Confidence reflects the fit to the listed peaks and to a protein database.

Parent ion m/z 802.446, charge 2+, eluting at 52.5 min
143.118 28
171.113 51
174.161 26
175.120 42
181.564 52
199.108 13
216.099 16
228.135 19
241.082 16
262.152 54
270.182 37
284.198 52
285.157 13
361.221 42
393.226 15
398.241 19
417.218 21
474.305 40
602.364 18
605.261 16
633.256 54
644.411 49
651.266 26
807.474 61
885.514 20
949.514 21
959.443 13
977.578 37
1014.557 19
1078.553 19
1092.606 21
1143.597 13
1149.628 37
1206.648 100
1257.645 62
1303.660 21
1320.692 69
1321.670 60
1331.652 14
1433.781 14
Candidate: VALNGGDK[Acetyl]YK[Acetyl]LVSR (prob. 90%)
PTMs: acetylation on K8 and acetylation on K10; Formula: C71H118N20O22; Calculated mass: 1602.8730 Da; Bond coverage: 12 of 13; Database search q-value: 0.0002; Protein: Lysophosphatidic acid:oleoyl-CoA acyltransferase 1 (LOA1, Q06508); Residues: 264-277; Taxon: Saccharomyces cerevisiae; Precursor neutral mass: 1602.877 Da
Ions assigned: 143.118 a2, 171.113 b2, 175.120 y1, 228.135 LN internal, 262.152 y2, 284.198 b3, 285.157 LNG internal, 361.221 y3, 398.241 b4, 474.305 y4, 644.411 y5, 807.474 y6, 977.578 y7, 1092.606 y8, 1149.628 y9, 1206.648 y10, 1303.660 y11-NH3, 1320.692 y11, 1433.781 y12

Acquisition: The sample was sourced from Saccharomyces cerevisiae. Sample details: material: cells; medium: medium lacking leucine and uracil. Digest: trypsin. Fragmentation by HCD; spectra measured on Orbitrap Eclipse.